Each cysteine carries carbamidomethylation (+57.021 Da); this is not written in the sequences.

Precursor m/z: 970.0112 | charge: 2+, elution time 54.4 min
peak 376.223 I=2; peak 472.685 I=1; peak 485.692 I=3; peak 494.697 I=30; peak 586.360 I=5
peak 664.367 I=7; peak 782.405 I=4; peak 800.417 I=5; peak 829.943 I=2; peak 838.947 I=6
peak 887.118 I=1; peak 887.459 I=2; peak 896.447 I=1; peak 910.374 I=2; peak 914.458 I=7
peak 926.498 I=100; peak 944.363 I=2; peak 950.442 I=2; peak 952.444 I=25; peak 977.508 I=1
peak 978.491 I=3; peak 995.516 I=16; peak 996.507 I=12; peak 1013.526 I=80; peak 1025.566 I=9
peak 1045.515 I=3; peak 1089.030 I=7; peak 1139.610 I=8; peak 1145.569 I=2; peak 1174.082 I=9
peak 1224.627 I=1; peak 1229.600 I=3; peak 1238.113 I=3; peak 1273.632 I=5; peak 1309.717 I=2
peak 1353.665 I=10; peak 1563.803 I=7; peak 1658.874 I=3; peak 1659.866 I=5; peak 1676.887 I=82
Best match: ITQGTEGLNVPNEPIIPF - probable
Modified residues: none | Elemental formula: C88H139N21O28 | Calculated monoisotopic mass: 1938.0098 Da | Error: -1.0 ppm | Organism: Staphylococcus aureus | Order not shown by the fragments: I1-E6, G7-L8, P11-N12, P14-I15, P17-F18
Interpreted peaks:
- y_3, 376.223
- y_5, 586.360
- y_8, 926.498
- y_9, 1025.566
- y_10, 1139.610
- y_12, 1309.717
- b_8, 800.417
- b_9, 914.458
- b_10, 1013.526
- b_12, 1224.627
- b_13, 1353.665
- b_15, 1563.803
- b_16, 1676.887
- b_8-H2O, 782.405
- b_9-H2O, 896.447
- b_10-H2O, 995.516
- b_10-NH3, 996.507
- b_16-H2O, 1658.874
- b_16-NH3, 1659.866
- internal PNEPII, 664.367

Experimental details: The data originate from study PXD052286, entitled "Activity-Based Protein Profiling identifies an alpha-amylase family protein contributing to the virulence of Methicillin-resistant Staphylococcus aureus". The sample was obtained from Staphylococcus aureus. Sample details: strain: USA300 JE2; material: cells; medium: tryptic soy agar with 100 mM MgCl2; time: 24 h growth; extract: streptavidin enrichment of probe-labelled proteins. The sample was digested using trypsin. Fragmentation: CID; instrument: LTQ Orbitrap.